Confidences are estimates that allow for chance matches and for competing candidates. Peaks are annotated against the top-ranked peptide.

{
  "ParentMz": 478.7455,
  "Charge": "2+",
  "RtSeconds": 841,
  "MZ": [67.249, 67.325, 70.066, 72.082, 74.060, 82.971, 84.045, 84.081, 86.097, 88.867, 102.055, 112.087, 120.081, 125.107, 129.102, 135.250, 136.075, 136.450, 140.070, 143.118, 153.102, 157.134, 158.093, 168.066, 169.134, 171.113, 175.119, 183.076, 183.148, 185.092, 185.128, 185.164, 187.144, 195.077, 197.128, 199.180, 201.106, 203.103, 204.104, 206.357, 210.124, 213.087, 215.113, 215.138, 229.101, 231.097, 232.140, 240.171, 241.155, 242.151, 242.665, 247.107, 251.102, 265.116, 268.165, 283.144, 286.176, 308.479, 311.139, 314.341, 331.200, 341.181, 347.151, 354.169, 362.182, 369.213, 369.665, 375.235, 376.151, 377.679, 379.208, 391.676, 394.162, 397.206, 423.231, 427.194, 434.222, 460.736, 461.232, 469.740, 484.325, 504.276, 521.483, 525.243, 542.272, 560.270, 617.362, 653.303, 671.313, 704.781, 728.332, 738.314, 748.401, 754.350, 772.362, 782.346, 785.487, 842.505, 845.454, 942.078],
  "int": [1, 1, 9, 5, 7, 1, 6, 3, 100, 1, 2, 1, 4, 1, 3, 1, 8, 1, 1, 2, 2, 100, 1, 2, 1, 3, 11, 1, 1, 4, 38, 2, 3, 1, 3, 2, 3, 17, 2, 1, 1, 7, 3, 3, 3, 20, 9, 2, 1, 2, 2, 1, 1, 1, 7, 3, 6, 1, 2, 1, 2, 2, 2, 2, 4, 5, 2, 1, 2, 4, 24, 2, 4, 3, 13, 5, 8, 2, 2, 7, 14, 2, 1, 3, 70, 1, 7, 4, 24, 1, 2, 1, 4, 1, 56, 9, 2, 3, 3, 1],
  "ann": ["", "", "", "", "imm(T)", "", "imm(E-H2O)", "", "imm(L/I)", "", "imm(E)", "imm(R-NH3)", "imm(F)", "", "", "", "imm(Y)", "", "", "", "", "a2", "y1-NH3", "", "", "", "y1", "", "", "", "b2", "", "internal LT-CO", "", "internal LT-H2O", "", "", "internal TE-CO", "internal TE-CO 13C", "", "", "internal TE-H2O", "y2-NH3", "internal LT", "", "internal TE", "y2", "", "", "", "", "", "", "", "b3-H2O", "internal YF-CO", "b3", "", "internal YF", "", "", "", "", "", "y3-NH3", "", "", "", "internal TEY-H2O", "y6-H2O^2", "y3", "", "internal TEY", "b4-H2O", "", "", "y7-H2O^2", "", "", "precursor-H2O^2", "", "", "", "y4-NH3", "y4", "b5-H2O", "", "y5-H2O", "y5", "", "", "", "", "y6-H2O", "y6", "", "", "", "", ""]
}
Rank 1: ALTEYFGR
Est. probability: 99%
Lower-ranked matches: none
Error: +0.1 ppm
Cleavages seen: 6 of 7
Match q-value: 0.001
Observed mass: 955.476 Da
Order not shown by the fragments: A1-L2

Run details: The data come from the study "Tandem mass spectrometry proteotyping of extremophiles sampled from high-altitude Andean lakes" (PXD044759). Protease used: trypsin. Acquisition was done on Q Exactive HF.